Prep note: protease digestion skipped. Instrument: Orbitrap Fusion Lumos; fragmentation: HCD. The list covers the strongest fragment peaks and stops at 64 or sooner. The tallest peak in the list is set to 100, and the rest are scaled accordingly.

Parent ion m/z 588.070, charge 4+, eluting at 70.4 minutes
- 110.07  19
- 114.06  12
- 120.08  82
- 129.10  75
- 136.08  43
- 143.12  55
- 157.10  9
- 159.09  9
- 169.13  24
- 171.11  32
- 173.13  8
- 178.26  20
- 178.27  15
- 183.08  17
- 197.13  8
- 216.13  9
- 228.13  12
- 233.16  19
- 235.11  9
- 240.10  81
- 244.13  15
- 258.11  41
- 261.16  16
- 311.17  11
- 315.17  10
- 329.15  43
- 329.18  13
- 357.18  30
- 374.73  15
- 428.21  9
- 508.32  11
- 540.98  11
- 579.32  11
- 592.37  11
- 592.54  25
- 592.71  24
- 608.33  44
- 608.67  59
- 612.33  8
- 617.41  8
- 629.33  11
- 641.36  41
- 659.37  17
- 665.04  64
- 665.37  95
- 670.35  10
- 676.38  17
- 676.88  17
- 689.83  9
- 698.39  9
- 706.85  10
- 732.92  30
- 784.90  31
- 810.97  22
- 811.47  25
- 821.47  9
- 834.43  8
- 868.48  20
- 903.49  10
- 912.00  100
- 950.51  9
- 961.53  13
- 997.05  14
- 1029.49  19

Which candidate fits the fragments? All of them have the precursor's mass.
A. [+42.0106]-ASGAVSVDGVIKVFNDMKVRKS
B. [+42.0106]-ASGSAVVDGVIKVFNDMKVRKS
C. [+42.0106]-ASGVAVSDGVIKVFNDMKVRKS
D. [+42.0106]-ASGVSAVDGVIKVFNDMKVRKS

Answer: C, [+42.0106]-ASGVAVSDGVIKVFNDMKVRKS. Tally of matched b and y ions: 15 for A, 11 for B, 19 for C and 14 for D.

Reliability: 99%
Ion assignments:
114.06 b1
120.08 Imm-F
129.10 GV-CO internal
143.12 VA-CO internal
157.10 GV internal
171.11 VA internal
183.08 b2-H2O
216.13 y2-H2O
228.13 GVA internal
240.10 b3-H2O
244.13 SGV internal
258.11 b3
315.17 SGVA internal
329.18 a4
357.18 b4
374.73 y6 2+
428.21 b5
540.98 y14 3+
579.32 y15 3+
608.33 y16 3+
608.67 y16 3+ M+1
612.33 y10 2+
617.41 y5
641.36 y17 3+
665.04 y18 3+
665.37 y18 3+ M+1
676.38 y11 2+
676.88 y11 2+ M+1
732.92 y12 2+
810.97 y14 2+
811.47 y14 2+ M+1
868.48 y15 2+
903.49 y16-NH3 2+
912.00 y16 2+
961.53 y17 2+
997.05 y18 2+